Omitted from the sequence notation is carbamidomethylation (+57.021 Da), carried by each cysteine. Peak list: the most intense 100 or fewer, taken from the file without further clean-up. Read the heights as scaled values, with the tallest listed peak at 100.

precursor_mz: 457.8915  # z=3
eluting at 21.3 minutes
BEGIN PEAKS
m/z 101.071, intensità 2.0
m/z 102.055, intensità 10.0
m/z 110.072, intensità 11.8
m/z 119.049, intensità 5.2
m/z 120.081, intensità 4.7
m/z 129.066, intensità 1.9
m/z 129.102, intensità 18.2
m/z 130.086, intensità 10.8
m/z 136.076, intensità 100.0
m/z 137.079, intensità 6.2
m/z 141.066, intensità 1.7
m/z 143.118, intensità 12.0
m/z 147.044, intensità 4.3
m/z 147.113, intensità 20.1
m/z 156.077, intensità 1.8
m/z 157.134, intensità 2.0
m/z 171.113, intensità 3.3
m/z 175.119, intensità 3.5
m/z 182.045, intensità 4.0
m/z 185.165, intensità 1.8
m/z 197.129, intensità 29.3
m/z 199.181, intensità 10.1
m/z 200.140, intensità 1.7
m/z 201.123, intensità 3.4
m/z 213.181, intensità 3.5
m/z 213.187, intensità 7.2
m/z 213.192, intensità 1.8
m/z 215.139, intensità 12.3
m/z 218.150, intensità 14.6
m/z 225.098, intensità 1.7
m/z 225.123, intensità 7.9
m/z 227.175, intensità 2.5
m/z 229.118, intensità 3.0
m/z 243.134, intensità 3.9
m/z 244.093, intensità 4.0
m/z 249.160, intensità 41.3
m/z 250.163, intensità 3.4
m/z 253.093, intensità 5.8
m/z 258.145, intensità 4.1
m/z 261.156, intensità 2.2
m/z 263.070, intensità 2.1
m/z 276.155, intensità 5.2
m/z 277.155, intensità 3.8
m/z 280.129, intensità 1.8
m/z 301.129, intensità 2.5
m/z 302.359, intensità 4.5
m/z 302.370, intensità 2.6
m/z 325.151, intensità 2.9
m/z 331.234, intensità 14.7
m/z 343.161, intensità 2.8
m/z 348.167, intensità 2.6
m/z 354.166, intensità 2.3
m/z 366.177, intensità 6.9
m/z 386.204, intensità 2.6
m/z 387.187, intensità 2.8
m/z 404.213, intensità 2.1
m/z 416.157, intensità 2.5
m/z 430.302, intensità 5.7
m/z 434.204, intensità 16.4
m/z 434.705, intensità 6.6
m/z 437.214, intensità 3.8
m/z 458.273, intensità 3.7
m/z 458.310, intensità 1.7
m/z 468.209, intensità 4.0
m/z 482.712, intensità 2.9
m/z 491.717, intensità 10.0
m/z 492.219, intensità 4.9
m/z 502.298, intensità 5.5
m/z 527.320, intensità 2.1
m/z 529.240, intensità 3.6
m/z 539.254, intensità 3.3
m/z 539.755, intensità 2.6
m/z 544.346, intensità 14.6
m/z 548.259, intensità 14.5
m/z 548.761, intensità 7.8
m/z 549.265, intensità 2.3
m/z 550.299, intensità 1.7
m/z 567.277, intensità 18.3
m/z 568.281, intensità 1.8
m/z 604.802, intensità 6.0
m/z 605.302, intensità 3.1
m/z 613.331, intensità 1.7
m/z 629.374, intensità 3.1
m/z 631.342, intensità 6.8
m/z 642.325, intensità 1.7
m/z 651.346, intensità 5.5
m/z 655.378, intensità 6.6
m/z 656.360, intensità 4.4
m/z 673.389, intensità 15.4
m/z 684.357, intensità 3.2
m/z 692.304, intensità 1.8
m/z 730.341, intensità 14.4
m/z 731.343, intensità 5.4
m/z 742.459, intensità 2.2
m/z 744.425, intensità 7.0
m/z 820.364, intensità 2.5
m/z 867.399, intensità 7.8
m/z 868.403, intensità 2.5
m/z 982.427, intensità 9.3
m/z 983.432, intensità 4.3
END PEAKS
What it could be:
#1 YIIDHYYQEK: 0.99
PTMs: none; Molecular formula: C65H90N14O19; Error: +1.5 ppm; Matched intensity: 61%; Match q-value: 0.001; Measured neutral mass: 1370.653 Da
Peaks accounted for: immonium Q at 101.071, immonium E at 102.055, immonium H at 110.072, y1-H2O at 129.102, y1-NH3 at 130.086, immonium Y at 136.076, immonium Y M+1 at 137.079, y1 at 147.113, II-CO internal at 199.181, ID-CO internal at 201.123, DH-CO internal at 225.098, II internal at 227.175, ID internal at 229.118, a2 at 249.160, a2 M+1 at 250.163, DH internal at 253.093, y2-H2O at 258.145, y2 at 276.155, b2 at 277.155, HY internal at 301.129, IDH internal at 366.177, y3-H2O at 386.204, y3-NH3 at 387.187, y3 at 404.213, DHY internal at 416.157, y6++ at 434.204, y6++ M+1 at 434.705, y7-H2O++ at 482.712, y7++ at 491.717, y7++ M+1 at 492.219, IDHY internal at 529.240, y8-H2O++ at 539.254, y8-H2O++ M+1 at 539.755, y8++ at 548.259, y8++ M+1 at 548.761, y4-H2O at 549.265, y4 at 567.277, y4 M+1 at 568.281, y9++ at 604.802, y9++ M+1 at 605.302, b5 at 642.325, y5 at 730.341, y5 M+1 at 731.343, y6 at 867.399, y6 M+1 at 868.403, y7 at 982.427, y7 M+1 at 983.432

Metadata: The sample derives from Legionella pneumophila. Digestion of the proteins employed trypsin. These are HCD spectra acquired on Q Exactive.